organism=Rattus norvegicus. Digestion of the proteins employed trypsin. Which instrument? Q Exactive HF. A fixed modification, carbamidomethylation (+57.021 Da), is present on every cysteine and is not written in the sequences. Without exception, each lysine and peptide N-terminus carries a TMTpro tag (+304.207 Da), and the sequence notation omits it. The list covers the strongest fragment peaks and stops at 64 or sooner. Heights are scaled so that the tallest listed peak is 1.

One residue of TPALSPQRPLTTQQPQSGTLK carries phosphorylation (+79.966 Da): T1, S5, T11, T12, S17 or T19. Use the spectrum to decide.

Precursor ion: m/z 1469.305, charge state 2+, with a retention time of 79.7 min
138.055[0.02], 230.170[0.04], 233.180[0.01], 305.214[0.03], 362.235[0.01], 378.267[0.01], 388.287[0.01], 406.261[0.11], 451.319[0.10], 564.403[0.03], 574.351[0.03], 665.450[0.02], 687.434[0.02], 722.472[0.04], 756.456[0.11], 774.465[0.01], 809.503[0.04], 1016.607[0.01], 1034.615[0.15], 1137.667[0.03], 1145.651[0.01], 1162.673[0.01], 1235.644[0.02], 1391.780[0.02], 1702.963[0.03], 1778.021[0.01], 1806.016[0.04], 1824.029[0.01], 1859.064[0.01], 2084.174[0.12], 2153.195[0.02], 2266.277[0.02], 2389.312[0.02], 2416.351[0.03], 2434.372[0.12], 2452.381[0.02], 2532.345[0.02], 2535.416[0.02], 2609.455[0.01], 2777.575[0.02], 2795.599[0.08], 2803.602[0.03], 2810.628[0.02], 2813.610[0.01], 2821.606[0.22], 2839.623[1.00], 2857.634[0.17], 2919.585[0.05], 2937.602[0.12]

On the basis of b1 at 406.261, b3 at 574.351 and b4 at 687.434, the site that fits is S5, not T1. For y13 at 1702.963, y14 at 1859.064 and y16 at 2084.174, S5 gives a match and placement on T11 gives none. Putting the modification on S5 matches y10 at 1391.780, y13 at 1702.963 and y16 at 2084.174; putting it on T12 does not. The site turns out to be S5: TPALS[Phospho]PQRPLTTQQPQSGTLK.

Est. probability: 0.99
Peaks accounted for: y1 451.319, y2 564.403, y3 665.450, y4 722.472, y5 809.503, y7 1034.615, y8 1162.673, y10 1391.780, y13 1702.963, y14 1859.064, y16 2084.174, y20 2532.345, b1 406.261, b3 574.351, b4 687.434, b8 1235.644, y7-18 1016.607, y8-17 1145.651, y17-98 2153.195, y18-98 2266.277, y20-98 2434.372, b5-98 756.456, b8-98 1137.667, b14-98 1806.016, b20-98 2389.312, a1 378.267, precursor 2937.602, intact tag 305.214